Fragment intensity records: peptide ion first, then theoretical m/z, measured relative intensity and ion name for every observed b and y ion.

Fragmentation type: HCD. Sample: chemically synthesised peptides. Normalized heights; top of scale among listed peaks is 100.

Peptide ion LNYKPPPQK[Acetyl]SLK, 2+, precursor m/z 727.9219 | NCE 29
147.113 3 y1
228.134 44 b2
260.197 1 y2
347.229 2 y3
391.198 16 b3
420.253 1 y7²⁺
468.779 11 y8²⁺
517.334 1 y4
519.293 4 b4
532.827 5 y9²⁺
616.345 4 b5
671.380 1 y11²⁺
742.446 10 y6
839.499 17 y7
936.551 100 y8
1064.646 5 y9
1227.710 2 y10

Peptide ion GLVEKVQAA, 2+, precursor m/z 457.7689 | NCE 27
161.092 23 y2
171.113 53 b2
270.181 16 b3
289.151 7 y3
372.716 45 y7²⁺
377.727 2 b7²⁺
388.219 4 y4
399.224 4 b4
413.245 2 b8²⁺
429.258 2 y8²⁺
516.314 31 y5
527.319 2 b5
626.387 9 b6
645.357 97 y6
744.425 100 y7
754.446 21 b7
825.483 7 b8

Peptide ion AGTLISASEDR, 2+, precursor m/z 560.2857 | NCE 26
175.119 3 y1
230.114 15 b3
290.146 3 y2
343.198 23 b4
389.190 2 y7²⁺
419.188 3 y3
445.733 2 y8²⁺
456.282 10 b5
496.256 1 y9²⁺
506.221 12 y4
543.314 2 b6
577.258 18 y5
664.290 100 y6
777.374 52 y7
890.458 8 y8

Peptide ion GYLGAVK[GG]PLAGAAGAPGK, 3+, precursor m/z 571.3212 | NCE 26
147.113 3 y1
204.134 3 y2
221.092 61 b2
250.645 4 y6²⁺
286.164 3 y7²⁺
301.187 55 y3
314.674 4 y8²⁺
334.176 25 b3
350.193 4 y9²⁺
372.224 6 y4
391.198 9 b4
402.224 2 b7²⁺
429.246 41 y5
455.261 30 y11²⁺
462.235 20 b5
500.283 43 y6
507.293 2 b9²⁺
542.811 2 b10²⁺
561.303 17 b6
571.320 45 y7
576.330 82 y12²⁺
606.840 2 b12²⁺
625.864 36 y13²⁺
628.341 68 y8
661.383 15 y14²⁺
689.894 77 y15²⁺
699.378 41 y9
706.388 2 b15²⁺
746.436 35 y16²⁺
803.441 13 b7
812.462 8 y10
909.515 100 y11
1013.578 6 b9
1084.615 4 b10
1141.636 2 b11
1151.653 4 y12

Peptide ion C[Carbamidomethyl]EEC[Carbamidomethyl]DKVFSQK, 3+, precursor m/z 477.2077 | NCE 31
147.113 31 y1
255.140 4 y4²⁺
275.171 9 y2
290.081 41 b2
304.674 3 y5²⁺
362.203 46 y3
368.721 15 y6²⁺
411.641 4 b6²⁺
419.123 21 b3
426.235 12 y7²⁺
506.250 40 y8²⁺
509.272 100 y4
570.771 58 y9²⁺
579.154 4 b4
608.340 47 y5
635.293 43 y10²⁺
694.181 14 b5
736.435 10 y6
822.276 9 b6
851.462 10 y7
921.344 7 b7

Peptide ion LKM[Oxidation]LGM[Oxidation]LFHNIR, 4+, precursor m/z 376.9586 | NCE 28
175.119 27 y1
195.114 8 b3²⁺
242.186 18 b2
270.156 44 y4²⁺
288.203 16 y2
335.176 5 y8³⁺
343.690 41 y5²⁺
372.871 3 y9³⁺
389.222 8 b3
400.232 30 y6²⁺
402.246 73 y3
410.227 5 b7²⁺
464.581 77 y11³⁺
473.750 24 y7²⁺
502.261 39 y8²⁺
539.305 100 y4
558.803 22 y9²⁺
632.320 9 y10²⁺
686.373 47 y5
696.368 5 y11²⁺
706.363 10 b6
799.457 16 y6

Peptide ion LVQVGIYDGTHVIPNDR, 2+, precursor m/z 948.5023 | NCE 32
175.119 15 y1
213.160 15 b2
290.146 3 y2
341.218 44 b3
404.189 1 y3
440.287 5 b4
497.308 11 b5
501.242 100 y4
504.765 4 y9²⁺
562.278 3 y10²⁺
610.392 5 b6
614.326 32 y5
643.810 7 y11²⁺
700.352 4 y12²⁺
713.394 12 y6
728.863 7 y13²⁺
778.397 7 y14²⁺
842.426 5 y15²⁺
850.453 13 y7
888.483 2 b8
891.960 2 y16²⁺
951.501 4 y8
1008.522 39 y9
1123.549 19 y10
1183.611 10 b11
1282.679 12 b12
1286.612 35 y11
1395.763 13 b13
1399.696 9 y12
1456.718 42 y13
1555.786 14 y14
1683.845 3 y15

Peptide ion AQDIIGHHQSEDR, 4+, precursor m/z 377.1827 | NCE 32
175.119 53 y1
200.103 22 b2
290.146 35 y2
315.130 35 b3
386.173 58 y6²⁺
419.188 11 y3
454.702 37 y7²⁺
483.213 50 y8²⁺
506.221 46 y4
539.755 43 y9²⁺
596.297 4 y10²⁺
634.279 62 y5
771.338 100 y6
965.418 7 y8